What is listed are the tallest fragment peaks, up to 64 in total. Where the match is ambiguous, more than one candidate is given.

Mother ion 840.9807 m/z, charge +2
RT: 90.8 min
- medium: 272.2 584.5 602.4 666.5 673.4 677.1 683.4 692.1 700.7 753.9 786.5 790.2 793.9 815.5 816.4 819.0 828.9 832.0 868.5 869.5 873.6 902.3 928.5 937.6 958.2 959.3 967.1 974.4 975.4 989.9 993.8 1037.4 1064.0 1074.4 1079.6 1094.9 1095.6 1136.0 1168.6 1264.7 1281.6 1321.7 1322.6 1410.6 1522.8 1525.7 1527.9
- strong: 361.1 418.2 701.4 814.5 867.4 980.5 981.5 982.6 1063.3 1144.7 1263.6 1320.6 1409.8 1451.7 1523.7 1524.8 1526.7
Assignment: (tmt)-MGPSVLPAWLQPR
Chance of being right: 0.99
PTMs: a TMT 6/10/11-plex tag on the N-terminus | Formula: C75[13C]4H126N19[15N]O18S | Matched intensity: 59% | Backbone bonds with an ion: 9 of 12 | Source protein: Very-long-chain (3R)-3-hydroxyacyl-CoA dehydratase 4 (Hacd4, A2AKM2) | Position in protein: 1-13 | Protein's organism: Mus musculus | Order not shown by the fragments: P3-S4, P7-A8, P12-R13
Matched peaks:
mz,ion
272.2,y2
867.4,y7
980.5,y8
1079.6,y9
1263.6,y11
1320.6,y12
361.1,b1
418.2,b2
602.4,b4
701.4,b5
814.5,b6
982.6,b8
1168.6,b9
1281.6,b10
1409.8,b11
683.4,b5-H2O
673.4,a5
786.5,a6
832.0,parent-H2O^2+
815.5,b6 M+1
868.5,y7 M+1
981.5,y8 M+1
1264.7,y11 M+1
1321.7,y12 M+1
1410.6,b11 M+1

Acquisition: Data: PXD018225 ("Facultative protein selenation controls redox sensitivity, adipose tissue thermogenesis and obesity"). The sample was obtained from Mus musculus. Peptides were produced with trypsin as the protease. Mass spectrometer LTQ Orbitrap Velos, fragmentation CID. Low-resolution MS/MS; allow 0.5 m/z on fragment masses.